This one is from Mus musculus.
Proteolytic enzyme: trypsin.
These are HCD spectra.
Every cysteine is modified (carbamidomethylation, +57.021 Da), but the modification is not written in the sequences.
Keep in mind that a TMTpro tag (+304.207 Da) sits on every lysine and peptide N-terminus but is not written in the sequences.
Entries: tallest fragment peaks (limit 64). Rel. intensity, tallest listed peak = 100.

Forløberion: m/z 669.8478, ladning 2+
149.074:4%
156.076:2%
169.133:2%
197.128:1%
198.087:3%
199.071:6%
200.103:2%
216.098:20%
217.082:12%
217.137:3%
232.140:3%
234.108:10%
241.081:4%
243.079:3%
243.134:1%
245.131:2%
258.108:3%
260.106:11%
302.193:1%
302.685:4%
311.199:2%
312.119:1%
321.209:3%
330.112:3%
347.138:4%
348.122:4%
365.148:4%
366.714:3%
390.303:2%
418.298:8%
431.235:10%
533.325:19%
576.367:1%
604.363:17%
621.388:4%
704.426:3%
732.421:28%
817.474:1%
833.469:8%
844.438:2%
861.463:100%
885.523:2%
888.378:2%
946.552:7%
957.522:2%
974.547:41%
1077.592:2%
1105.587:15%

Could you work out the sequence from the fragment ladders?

With m/z 669.8478 and charge 2+, the precursor has a neutral mass of 1337.681 Da.

b ions read from the N-terminal end; the starting point is a proton (1.007):
b1 418.298: +417.291 = L/I with the terminal +304.21
b2 533.325: +115.027 = D
b3 604.363: +71.038 = A
b4 732.421: +128.058 = Q
b5 861.463: +129.042 = E
b6 974.547: +113.084 = L/I
b7 1105.587: +131.040 = M
The whole peptide (MH+ - H2O) lies 215.09 above the last b ion, matching a gap, perhaps N + T, or Q + S

These singly charged ions give only part of the sequence: LDAQELM(215.09 Da). Each L may be isoleucine.

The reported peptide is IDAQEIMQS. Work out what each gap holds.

QS weighs 215.091, for the gap of 215.09.
The whole peptide comes to 1337.682 Da, against 1337.681 measured.

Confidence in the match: confident, 99%
Peaks accounted for: 200.103 (int AQ); 216.098 (y2-H2O); 217.082 (y2-NH3); 217.137 (int IM-CO); 234.108 (y2); 243.134 (int EI); 245.131 (int IM); 258.108 (int QE); 260.106 (int MQ); 347.138 (y3-H2O); 348.122 (y3-NH3); 365.148 (y3); 390.303 (a1); 418.298 (b1); 533.325 (b2); 576.367 (a3); 604.363 (b3); 704.426 (a4); 732.421 (b4); 833.469 (a5); 844.438 (b5-NH3); 861.463 (b5); 946.552 (a6); 957.522 (b6-NH3); 974.547 (b6); 1077.592 (a7); 1105.587 (b7)